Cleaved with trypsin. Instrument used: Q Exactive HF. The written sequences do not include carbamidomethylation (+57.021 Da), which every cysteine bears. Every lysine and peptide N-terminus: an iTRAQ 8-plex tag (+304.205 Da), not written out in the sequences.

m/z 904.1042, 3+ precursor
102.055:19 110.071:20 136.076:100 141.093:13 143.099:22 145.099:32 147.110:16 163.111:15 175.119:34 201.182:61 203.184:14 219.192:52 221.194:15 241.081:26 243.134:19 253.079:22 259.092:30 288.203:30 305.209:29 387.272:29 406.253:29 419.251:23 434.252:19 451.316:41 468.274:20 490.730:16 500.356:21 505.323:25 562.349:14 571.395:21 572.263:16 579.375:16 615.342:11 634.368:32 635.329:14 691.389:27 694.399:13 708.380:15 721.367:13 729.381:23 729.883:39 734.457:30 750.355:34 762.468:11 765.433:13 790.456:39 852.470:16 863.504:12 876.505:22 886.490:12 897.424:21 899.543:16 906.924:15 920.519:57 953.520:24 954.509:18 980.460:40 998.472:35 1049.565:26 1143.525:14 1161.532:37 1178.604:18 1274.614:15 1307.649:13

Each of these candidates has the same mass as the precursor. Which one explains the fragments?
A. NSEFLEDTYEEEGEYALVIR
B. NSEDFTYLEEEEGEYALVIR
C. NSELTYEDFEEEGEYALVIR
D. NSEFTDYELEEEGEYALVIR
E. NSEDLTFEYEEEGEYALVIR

The answer is B.

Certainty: 0.99
Annotation: y1+ 175.119, y2+ 288.203, y3+ 387.272, y4+ 500.356, y5+ 571.395, y6+ 734.457, y7+ 863.504, y8+ 920.519, y9+ 1049.565, y10+ 1178.604, y11+ 1307.649, b1+ 419.251, b3+ 635.329, b4+ 750.355, b5+ 897.424, b6+ 998.472, b7+ 1161.532, b8+ 1274.614, b6-H2O+ 980.460, b7-H2O+ 1143.525, immonium E 102.055, immonium Y 136.076